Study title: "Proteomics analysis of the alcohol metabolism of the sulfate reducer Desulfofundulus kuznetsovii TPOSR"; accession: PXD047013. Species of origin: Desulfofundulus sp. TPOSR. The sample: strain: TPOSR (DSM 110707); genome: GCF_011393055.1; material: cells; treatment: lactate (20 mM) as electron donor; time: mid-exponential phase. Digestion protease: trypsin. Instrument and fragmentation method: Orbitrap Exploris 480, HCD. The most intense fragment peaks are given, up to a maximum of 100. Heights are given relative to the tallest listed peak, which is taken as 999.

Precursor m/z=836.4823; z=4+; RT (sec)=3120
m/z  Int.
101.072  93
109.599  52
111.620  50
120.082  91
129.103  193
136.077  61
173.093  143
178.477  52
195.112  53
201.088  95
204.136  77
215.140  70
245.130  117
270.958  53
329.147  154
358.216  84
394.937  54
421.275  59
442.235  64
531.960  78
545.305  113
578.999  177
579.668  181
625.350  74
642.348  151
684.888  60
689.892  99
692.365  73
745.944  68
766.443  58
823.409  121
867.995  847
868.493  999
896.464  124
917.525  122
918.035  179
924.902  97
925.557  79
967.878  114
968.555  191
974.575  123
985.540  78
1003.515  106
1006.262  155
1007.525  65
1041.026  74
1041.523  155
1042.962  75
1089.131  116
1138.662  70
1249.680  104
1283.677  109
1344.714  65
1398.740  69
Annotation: y2 +GK = 204.136, y7 = 545.305, y8 +F = 692.365, y9 +M = 823.409, y11 +IA = 1007.525, y14 +GGK = 1249.680, y14++ = 625.350, y18++ = 867.995, y18+++ = 578.999, y19++ +V = 917.525, y29+++ = 967.878, b2 +AE = 201.088, b3 +Q = 329.147, b4 +L = 442.235, b12 = 1283.677, b12++ = 642.348, y1-H2O = 129.103, b13-H2O++ = 689.892, b17-H2O++ = 918.035, b18-H2O++ = 974.575, a2 = 173.093, internal PF = 245.130, internal PFL = 358.216, Q immonium = 101.072, F immonium = 120.082, y18++ iso1 = 868.493
Plausible peptides:
- AEQLETGLKVVDLLVPFLKGGKIAMFGGAGVGK: 90%
Mods: none
Mass error: +6.5 ppm
Matched intensity: 66%
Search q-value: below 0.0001
Order taken from the database: A1-E2, E5-D12, P16-K19, G20-K22, I23-A24, G27-V31, G32-K33